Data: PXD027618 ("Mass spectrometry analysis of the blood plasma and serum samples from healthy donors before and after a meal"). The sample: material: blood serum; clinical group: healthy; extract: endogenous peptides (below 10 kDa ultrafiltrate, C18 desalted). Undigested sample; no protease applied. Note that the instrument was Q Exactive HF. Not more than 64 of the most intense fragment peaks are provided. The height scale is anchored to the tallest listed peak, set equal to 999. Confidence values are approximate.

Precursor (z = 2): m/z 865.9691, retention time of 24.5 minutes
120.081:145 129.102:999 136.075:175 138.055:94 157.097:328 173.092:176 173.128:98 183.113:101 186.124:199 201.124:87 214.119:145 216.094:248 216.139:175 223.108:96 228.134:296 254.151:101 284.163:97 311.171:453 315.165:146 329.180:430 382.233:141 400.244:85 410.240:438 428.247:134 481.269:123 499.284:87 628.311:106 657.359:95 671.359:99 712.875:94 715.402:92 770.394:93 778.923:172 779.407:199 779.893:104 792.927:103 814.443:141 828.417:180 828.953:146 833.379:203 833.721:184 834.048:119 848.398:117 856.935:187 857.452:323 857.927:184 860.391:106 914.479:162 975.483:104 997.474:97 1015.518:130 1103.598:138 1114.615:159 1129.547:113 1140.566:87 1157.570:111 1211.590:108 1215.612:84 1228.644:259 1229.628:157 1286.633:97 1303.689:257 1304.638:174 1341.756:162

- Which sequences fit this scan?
  GVATVAEKTKEQVTNVG, probability 0.99

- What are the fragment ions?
  975.483 is y9; 1103.598 is y10; 1303.689 is y12; 157.097 is b2; 228.134 is b3; 329.180 is b4; 428.247 is b5; 499.284 is b6; 628.311 is b7; 857.452 is b9; 1114.615 is b11; 1341.756 is b13; 671.359 is b13++; 778.923 is b15++; 828.417 is b16++; 1215.612 is y11-NH3; 1286.633 is y12-NH3; 779.407 is y15-NH3++; 828.953 is y16-NH3++; 311.171 is b4-H2O; 410.240 is b5-H2O; 481.269 is b6-H2O; 712.875 is b14-H2O++; 770.394 is b15-NH3++; 129.102 is a2; 856.935 is parent-H2O++; 173.092 is AT internal; 173.128 is TV-CO internal; 183.113 is TV-H2O internal; 186.124 is NV-CO internal; 201.124 is TV internal; 214.119 is NV internal; 216.094 is TN internal; 315.165 is VTN internal

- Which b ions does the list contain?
  b2, b3, b4, b5, b6, b7, b9, b11, b13, b15 and b16.